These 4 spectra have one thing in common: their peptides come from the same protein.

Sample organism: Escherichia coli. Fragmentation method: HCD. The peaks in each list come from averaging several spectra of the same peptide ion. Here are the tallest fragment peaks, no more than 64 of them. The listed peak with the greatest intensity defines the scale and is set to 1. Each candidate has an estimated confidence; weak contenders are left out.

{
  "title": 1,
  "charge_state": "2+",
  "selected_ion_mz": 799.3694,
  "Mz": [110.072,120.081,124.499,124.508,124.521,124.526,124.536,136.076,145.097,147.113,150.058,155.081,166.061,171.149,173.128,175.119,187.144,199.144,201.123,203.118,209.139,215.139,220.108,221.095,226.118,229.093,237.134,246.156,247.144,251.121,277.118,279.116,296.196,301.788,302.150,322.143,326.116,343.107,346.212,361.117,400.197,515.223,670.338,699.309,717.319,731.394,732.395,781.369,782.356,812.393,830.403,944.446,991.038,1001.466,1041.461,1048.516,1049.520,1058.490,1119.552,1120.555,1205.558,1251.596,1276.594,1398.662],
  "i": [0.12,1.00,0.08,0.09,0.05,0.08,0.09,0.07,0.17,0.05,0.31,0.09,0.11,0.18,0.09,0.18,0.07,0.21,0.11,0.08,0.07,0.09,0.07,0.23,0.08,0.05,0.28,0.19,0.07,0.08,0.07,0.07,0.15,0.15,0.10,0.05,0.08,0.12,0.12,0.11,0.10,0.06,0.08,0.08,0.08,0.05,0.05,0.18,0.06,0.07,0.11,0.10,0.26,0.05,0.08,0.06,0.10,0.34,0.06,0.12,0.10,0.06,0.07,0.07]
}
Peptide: VHYDTTLNGGFATAM, 0.99
Labelled peaks: 110.072 is Imm-H | 120.081 is Imm-F | 136.076 is Imm-Y | 150.058 is y(1) | 187.144 is TL-CO internal | 209.139 is a(2) | 215.139 is TL internal | 221.095 is y(2) | 229.093 is NGG internal | 237.134 is b(2) | 322.143 is y(3) | 400.197 is b(3) | 515.223 is b(4) | 699.309 is b(6)-H2O | 717.319 is b(6) | 812.393 is b(7)-H2O | 830.403 is b(7) | 944.446 is b(8) | 1001.466 is b(9) | 1041.461 is b(10)-NH3 | 1058.490 is b(10) | 1205.558 is b(11) | 1276.594 is b(12)

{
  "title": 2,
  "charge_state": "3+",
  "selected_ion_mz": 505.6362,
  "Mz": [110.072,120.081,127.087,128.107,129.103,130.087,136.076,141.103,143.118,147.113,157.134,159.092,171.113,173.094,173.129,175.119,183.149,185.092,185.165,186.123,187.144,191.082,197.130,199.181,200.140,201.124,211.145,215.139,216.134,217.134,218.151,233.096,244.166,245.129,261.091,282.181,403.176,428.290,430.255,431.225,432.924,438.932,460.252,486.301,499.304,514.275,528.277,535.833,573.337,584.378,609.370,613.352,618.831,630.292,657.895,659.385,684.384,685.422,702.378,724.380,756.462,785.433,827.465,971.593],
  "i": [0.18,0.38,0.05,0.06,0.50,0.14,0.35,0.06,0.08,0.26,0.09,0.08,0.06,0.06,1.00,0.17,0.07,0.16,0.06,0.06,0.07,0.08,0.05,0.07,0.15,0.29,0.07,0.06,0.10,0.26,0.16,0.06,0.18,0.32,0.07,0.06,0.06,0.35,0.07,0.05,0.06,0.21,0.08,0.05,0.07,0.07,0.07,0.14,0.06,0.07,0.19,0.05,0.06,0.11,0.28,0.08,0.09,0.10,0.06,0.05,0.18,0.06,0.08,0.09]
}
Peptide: TVPFVSKATGVPLAK, 0.99
Labelled peaks: 120.081 is Imm-F | 129.103 is y(1)-H2O | 130.087 is y(1)-NH3 | 147.113 is y(1) | 173.094 is AT internal | 173.129 is a(2) | 183.149 is PL-CO internal | 197.130 is VP internal | 200.140 is y(2)-H2O | 201.124 is b(2) | 211.145 is PL internal | 216.134 is SK internal | 217.134 is PF-CO internal | 218.151 is y(2) | 245.129 is PF internal | 282.181 is PLA internal | 428.290 is y(4) | 431.225 is PFVS internal | 438.932 is y(13)³⁺ | 486.301 is y(10)²⁺ | 535.833 is y(11)²⁺ | 584.378 is y(6) | 609.370 is y(12)²⁺ | 657.895 is y(13)²⁺ | 685.422 is y(7) | 756.462 is y(8) | 971.593 is y(10)

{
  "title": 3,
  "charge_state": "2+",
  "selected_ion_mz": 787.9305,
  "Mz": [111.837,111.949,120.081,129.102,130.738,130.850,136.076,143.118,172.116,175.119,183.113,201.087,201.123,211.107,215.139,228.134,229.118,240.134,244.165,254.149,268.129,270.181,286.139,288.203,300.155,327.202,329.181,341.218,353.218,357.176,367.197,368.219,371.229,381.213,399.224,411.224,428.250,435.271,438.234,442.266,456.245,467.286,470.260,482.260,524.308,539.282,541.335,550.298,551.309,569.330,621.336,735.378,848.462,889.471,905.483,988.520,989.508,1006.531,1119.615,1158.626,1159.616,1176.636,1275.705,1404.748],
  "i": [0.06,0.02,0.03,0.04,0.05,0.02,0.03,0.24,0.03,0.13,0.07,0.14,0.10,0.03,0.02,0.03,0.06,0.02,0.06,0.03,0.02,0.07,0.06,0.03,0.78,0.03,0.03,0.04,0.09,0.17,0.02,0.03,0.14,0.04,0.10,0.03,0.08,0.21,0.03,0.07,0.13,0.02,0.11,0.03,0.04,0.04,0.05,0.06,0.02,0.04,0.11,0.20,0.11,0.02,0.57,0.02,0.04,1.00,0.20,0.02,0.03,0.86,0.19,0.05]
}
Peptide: VAEVGITGLNADFLR, 0.99
Labelled peaks: 120.081 is Imm-F | 143.118 is a(2) | 175.119 is y(1) | 201.087 is AE internal | 201.123 is EV-CO internal | 211.107 is EV-H2O internal | 215.139 is IT internal | 228.134 is LN internal | 229.118 is EV internal | 268.129 is EVG-H2O internal | 270.181 is VGI internal | 286.139 is EVG internal | 288.203 is y(2) | 300.155 is b(3) | 329.181 is GITG internal | 357.176 is AEVG internal | 371.229 is a(4) | 381.213 is b(4)-H2O | 399.224 is b(4) | 428.250 is a(5) | 435.271 is y(3) | 438.234 is b(5)-H2O | 456.245 is b(5) | 541.335 is a(6) | 550.298 is y(4) | 551.309 is y(4) iso1 | 569.330 is b(6) | 621.336 is y(5) | 735.378 is y(6) | 848.462 is y(7) | 905.483 is y(8) | 988.520 is y(9)-H2O | 989.508 is y(9)-NH3 | 1006.531 is y(9) | 1119.615 is y(10) | 1158.626 is y(11)-H2O | 1159.616 is y(11)-NH3 | 1176.636 is y(11) | 1275.705 is y(12) | 1404.748 is y(13)

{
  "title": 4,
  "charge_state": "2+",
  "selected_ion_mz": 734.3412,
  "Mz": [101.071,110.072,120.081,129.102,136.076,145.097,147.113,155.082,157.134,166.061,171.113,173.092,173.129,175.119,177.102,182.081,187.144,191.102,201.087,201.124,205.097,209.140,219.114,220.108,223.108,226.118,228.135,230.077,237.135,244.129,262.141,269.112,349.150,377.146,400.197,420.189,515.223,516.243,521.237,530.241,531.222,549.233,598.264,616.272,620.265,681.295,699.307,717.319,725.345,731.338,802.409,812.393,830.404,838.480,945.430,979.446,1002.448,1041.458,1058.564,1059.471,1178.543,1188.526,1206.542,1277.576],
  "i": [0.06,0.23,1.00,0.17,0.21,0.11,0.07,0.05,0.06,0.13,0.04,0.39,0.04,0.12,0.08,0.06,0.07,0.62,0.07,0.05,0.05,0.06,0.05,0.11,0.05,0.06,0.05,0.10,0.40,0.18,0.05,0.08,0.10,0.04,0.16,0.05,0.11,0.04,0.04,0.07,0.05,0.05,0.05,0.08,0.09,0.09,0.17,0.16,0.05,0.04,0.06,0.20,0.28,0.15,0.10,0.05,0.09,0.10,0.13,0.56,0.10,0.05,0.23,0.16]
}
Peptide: VHYDTTLN(deam)GGFATA, 0.99
Labelled peaks: 110.072 is Imm-H | 120.081 is Imm-F | 136.076 is Imm-Y | 173.092 is y(2)-H2O | 177.102 is GF-CO internal | 191.102 is y(2) | 205.097 is GF internal | 209.140 is a(2) | 219.114 is FA internal | 230.077 is N(deam)GG internal | 237.135 is b(2) | 244.129 is y(3)-H2O | 262.141 is y(3) | 377.146 is N(deam)GGF internal | 400.197 is b(3) | 515.223 is b(4) | 521.237 is b(10)-H2O²⁺ | 530.241 is b(10)²⁺ | 598.264 is b(5)-H2O | 616.272 is b(5) | 620.265 is y(7)-H2O | 699.307 is b(6)-H2O | 717.319 is b(6) | 802.409 is a(7) | 812.393 is b(7)-H2O | 830.404 is b(7) | 945.430 is b(8) | 1002.448 is b(9) | 1041.458 is b(10)-H2O | 1059.471 is b(10) | 1178.543 is a(11) | 1188.526 is b(11)-H2O | 1206.542 is b(11) | 1277.576 is b(12)

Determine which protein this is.
Carbamoyl phosphate synthase large chain (carB, P00968).

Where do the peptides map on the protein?
VAEVGITGLNADFLR (476-490), TVPFVSKATGVPLAK (849-863), VHYDTTLNGGFATA (1038-1051), VHYDTTLNGGFATAM (1038-1052).

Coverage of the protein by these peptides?
Out of 1073 residues, 45; that is 4%.